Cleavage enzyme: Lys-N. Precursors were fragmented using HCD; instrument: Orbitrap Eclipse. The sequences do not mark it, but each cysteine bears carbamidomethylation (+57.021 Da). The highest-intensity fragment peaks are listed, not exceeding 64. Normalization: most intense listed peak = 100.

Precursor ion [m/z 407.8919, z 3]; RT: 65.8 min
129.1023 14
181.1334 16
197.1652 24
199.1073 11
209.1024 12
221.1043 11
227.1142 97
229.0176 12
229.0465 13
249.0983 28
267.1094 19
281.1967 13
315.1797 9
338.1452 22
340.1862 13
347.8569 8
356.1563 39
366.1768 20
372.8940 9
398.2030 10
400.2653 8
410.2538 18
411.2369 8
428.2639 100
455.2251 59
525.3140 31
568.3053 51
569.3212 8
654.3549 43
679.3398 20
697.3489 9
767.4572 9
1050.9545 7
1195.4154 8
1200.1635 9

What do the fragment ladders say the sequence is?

Precursor m/z 407.8919, charge 3+, neutral mass 1220.654 Da.

Take water plus a proton (19.018) as the start and read the y series from the C-terminus:
y2 227.1142: +208.0964 = a gap that could be A + H
y3 356.1563: +129.0421 = E
y4 455.2251: +99.0688 = V
y5 568.3053: +113.0802 = L/I
y6 697.3489: +129.0436 = E
Delta mass, final y ion to intact peptide (MH+): 524.31 = residues left unassigned

b series, reading in from the N-terminus, initial value a proton (1.007):
b2 315.1797: +314.1724 = a gap that could be K + W
b3 428.2639: +113.0842 = L/I
b4 525.3140: +97.0501 = P
b5 654.3549: +129.0409 = E
b6 767.4572: +113.1023 = L/I

Combined: {314.1724}LPELVE{208.0964}. These steps give only the mass of each gap. Any L could be I.

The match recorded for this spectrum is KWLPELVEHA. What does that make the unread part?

- KW: calculated 314.174, observed 314.1724
- HA: calculated 208.096, observed 208.0964
Calculated mass 1220.655 Da; observed 1220.654 Da.

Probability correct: 99%
Annotation:
| m/z | ion |
|---|---|
| 209.1024 | y2-H2O |
| 227.1142 | y2 |
| 249.0983 | int(EH-H2O) |
| 267.1094 | int(EH) |
| 315.1797 | b2 |
| 338.1452 | y3-H2O |
| 340.1862 | int(LPE) |
| 356.1563 | y3 |
| 366.1768 | int(VEH) |
| 400.2653 | a3 |
| 410.2538 | b3-H2O |
| 411.2369 | b3-NH3 |
| 428.2639 | b3 |
| 455.2251 | y4 |
| 525.3140 | b4 |
| 568.3053 | y5 |
| 654.3549 | b5 |
| 679.3398 | y6-H2O |
| 697.3489 | y6 |
| 767.4572 | b6 |